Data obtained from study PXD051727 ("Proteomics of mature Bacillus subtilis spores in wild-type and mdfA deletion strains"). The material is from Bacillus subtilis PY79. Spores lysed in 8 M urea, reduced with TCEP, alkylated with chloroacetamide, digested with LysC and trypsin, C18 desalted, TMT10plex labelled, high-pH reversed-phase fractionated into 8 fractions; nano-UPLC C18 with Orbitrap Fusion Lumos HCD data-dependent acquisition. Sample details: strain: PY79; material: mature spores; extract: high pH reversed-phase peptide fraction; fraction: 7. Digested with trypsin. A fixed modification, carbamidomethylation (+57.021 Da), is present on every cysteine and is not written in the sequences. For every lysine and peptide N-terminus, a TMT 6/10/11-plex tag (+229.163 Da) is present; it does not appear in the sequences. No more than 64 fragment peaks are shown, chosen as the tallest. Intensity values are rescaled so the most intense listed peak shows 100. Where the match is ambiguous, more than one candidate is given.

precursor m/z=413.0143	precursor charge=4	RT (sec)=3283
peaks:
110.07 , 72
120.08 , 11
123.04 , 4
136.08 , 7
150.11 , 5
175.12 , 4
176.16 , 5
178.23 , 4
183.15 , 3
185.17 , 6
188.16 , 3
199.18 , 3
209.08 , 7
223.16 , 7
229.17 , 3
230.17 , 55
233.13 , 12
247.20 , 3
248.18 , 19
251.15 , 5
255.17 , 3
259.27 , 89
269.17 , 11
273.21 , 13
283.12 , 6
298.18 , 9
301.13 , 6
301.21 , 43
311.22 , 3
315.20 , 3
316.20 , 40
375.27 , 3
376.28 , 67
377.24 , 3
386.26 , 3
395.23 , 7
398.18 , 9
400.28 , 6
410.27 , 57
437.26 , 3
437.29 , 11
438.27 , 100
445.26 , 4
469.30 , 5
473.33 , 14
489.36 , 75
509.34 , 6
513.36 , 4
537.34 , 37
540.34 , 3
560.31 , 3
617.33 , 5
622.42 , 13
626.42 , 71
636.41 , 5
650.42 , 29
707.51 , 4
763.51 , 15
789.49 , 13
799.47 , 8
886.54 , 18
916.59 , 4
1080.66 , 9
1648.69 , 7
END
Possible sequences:
1) AHVILPYHLK (prob. 99%)
Mods: only the fixed ones
Calculated monoisotopic mass: 1648.0230 Da
Cleavages seen: 9 of 9
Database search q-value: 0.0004
Neutral mass: 1648.028 Da
Residues the ladder does not order: none
Fragment assignments: y1+ = 376.28 | y2+ = 489.36 | y3+ = 626.42 | y4+ = 789.49 | y5+ = 886.54 | b1+ = 301.21 | b2+ = 438.27 | b3+ = 537.34 | b3++ = 269.17 | b4+ = 650.42 | b5+ = 763.51 | a1+ = 273.21 | a2+ = 410.27 | a3+ = 509.34 | a4+ = 622.42 | internal HL-CO = 223.16 | internal HL = 251.15 | internal YH = 301.13 | internal PYH = 398.18 | immonium H = 110.07 | immonium Y = 136.08 | cleaved tag = 230.17